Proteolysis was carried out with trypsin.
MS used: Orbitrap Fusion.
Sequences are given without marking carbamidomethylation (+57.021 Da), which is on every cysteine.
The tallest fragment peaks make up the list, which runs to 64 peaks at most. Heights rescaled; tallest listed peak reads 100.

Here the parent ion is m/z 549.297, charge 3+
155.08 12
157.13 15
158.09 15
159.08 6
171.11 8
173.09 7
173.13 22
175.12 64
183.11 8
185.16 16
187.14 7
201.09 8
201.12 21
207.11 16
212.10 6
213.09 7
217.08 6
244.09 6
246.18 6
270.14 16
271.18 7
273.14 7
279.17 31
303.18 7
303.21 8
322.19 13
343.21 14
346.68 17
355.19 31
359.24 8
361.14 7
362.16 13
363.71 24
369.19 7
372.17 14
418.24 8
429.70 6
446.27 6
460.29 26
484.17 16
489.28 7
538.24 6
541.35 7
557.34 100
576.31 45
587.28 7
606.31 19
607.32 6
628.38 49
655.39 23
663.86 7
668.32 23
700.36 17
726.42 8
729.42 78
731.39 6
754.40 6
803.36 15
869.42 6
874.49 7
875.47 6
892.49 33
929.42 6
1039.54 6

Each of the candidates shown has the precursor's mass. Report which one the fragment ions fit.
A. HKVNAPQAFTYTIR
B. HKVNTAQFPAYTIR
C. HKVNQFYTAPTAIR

C = HKVNQFYTAPTAIR. Count the b and y ions that match: 1 for A, 1 for B and 11 for C.

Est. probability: 99%
Peak annotations:
m/z 175.12: y1
m/z 359.24: y3
m/z 460.29: y4
m/z 557.34: y5
m/z 279.17: y5^2+
m/z 628.38: y6
m/z 729.42: y7
m/z 892.49: y8
m/z 1039.54: y9
m/z 607.32: b5
m/z 754.40: b6
m/z 158.09: y1-NH3
m/z 271.18: y2-NH3
m/z 874.49: y8-H2O
m/z 875.47: y8-NH3
m/z 369.19: b6-NH3^2+
m/z 155.08: internal-TA-H2O
m/z 173.09: internal-TA
m/z 270.14: internal-TAP